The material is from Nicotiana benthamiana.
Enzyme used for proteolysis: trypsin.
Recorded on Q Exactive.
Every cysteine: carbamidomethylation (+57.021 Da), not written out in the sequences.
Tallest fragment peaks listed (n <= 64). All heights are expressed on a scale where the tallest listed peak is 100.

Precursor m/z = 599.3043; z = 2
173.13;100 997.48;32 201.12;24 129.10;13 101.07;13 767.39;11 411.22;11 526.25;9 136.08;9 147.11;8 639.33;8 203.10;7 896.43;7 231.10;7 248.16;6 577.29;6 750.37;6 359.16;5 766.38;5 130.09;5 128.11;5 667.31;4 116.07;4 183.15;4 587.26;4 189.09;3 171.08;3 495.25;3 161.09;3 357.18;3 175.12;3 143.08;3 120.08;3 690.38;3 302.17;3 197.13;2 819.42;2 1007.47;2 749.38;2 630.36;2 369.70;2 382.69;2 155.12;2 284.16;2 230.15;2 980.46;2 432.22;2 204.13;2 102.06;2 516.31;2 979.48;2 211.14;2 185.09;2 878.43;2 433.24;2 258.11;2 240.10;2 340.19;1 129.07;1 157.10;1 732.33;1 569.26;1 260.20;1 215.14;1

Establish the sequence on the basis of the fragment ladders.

Precursor (2+) at m/z 599.3043: neutral mass 1196.594 Da.

y ions read from the C-terminal end; the starting point is water plus a proton (19.018):
y1 147.11: +128.09 = K
y2 248.16: +101.05 = T
y3 411.22: +163.06 = Y
y4 526.25: +115.03 = D
y5 639.33: +113.08 = L/I
y6 767.39: +128.06 = Q
y7 896.43: +129.04 = E
y8 997.48: +101.05 = T
Difference between MH+ and the last y ion: 200.12 = possibly L/I + S, or T + V

b series, N-terminal residue first, counted from a proton (1.007):
b2 201.12: +200.11 = possibly L/I + S, or T + V
b3 302.17: +101.05 = T

Together the steps give [gap 200.11]TEQLDYTK, with each open stretch written as its mass. Mass does not tell L from I, so L stands for either.

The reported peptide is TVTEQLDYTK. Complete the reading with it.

The gap of 200.11 is TV, calculated 200.116.
The peptide's calculated mass is 1196.592 Da.

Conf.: 99%
Peak assignments: 173.13 = a2, 997.48 = y8, 201.12 = b2, 129.10 = y1-H2O, 101.07 = imm. Q, 767.39 = y6, 411.22 = y3, 526.25 = y4, 136.08 = imm. Y, 147.11 = y1, 639.33 = y5, 203.10 = int. TE-CO, 896.43 = y7, 231.10 = int. TE, 248.16 = y2, 750.37 = y6-NH3, 359.16 = int. TEQ, 130.09 = y1-NH3, 357.18 = int. QLD, 302.17 = b3, 749.38 = y6-H2O, 284.16 = b3-H2O, 230.15 = y2-H2O, 980.46 = y8-NH3, 102.06 = imm. E, 979.48 = y8-H2O, 878.43 = y7-H2O, 258.11 = int. EQ, 240.10 = int. EQ-H2O